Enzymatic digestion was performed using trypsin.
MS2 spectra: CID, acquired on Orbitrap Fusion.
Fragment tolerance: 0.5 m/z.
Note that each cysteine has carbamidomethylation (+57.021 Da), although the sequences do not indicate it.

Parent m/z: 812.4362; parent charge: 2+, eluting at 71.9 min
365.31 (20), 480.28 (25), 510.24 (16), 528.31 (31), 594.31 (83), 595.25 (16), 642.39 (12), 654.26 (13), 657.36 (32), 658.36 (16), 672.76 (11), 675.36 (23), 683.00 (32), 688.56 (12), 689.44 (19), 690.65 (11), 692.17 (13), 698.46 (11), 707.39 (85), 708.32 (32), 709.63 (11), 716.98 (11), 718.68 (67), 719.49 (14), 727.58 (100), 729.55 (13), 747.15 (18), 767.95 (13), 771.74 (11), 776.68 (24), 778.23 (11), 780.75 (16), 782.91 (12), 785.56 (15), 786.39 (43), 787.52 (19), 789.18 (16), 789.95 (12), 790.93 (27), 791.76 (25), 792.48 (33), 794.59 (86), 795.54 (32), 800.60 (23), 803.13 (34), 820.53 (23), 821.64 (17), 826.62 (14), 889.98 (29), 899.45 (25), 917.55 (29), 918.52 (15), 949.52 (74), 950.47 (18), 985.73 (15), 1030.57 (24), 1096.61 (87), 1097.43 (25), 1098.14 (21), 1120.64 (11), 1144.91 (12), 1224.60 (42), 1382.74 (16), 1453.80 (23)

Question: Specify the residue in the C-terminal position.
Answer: The residue is lysine (K).

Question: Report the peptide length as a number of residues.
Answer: A total of 15 residues.

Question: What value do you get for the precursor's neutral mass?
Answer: 1622.858 Da, calculated as (m/z − 1.00728) × 2.

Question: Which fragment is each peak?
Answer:
ion	m/z
y3 +AFK	365.31
y4 +D	480.28
y5 +N	594.31
y6 +L	707.39
y7 +I	820.53
y8 +E	949.52
y9 +F	1096.61
y10 +Q	1224.60
y12 +GT	1382.74
y12(2+)	692.17
y13 +A	1453.80
y13(2+)	727.58
b6	528.31
b7 +F	675.36
b9 +EI	917.55
b10 +L	1030.57
b6-H2O	510.24
b7-H2O	657.36
b8-H2O	786.39
b9-H2O	899.45
precursor-H2O(2+)	803.13
y5 iso1	595.25
y6 iso1	708.32
b8-H2O iso1	787.52
b9 iso1	918.52
y8 iso1	950.47
y9 iso1	1097.43

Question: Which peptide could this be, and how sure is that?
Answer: AVAGTQFEILNDAFK (99%)

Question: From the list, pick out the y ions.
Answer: y3, y4, y5, y6, y7, y8, y9, y10, y12 and y13.

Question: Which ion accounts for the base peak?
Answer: m/z 727.58: y13(2+), the last 13 residues (AGTQFEILNDAFK), charge 2+.

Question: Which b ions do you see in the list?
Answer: b6, b7, b9 and b10.

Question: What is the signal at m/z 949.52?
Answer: The m/z 949.52 peak is y8, meaning the last 8 residues (EILNDAFK), charge 1+.